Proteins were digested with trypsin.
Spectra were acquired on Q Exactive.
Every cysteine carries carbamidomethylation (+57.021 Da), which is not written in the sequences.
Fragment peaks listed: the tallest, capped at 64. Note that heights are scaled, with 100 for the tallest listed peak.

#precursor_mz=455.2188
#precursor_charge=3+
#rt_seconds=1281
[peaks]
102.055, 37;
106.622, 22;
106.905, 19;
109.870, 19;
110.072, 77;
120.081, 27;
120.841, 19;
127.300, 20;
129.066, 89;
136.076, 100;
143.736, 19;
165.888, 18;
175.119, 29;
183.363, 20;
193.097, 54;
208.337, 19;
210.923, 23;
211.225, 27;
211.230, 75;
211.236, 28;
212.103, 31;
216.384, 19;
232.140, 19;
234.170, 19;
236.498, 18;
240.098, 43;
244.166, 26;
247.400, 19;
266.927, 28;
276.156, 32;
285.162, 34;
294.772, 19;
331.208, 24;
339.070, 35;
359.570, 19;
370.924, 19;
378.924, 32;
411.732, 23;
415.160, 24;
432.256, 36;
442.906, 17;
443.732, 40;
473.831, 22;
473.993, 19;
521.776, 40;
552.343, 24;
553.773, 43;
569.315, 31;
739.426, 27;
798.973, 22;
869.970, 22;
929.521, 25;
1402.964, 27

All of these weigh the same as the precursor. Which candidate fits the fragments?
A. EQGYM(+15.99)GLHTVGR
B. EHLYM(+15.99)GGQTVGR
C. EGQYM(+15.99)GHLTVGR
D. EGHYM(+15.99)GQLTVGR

A, sequence EQGYM(+15.99)GLHTVGR.

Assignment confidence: high
Fragment assignments:
136.076,imm Y
110.072,imm H
240.098,b2-H2O
553.773,y10++
443.732,y8++
521.776,y10-CH4SO++
102.055,a1
432.256,y4
285.162,y5++
276.156,y5-H2O++
569.315,y5
175.119,y1
739.426,y7
331.208,y3
411.732,y8-CH4SO++
232.140,y2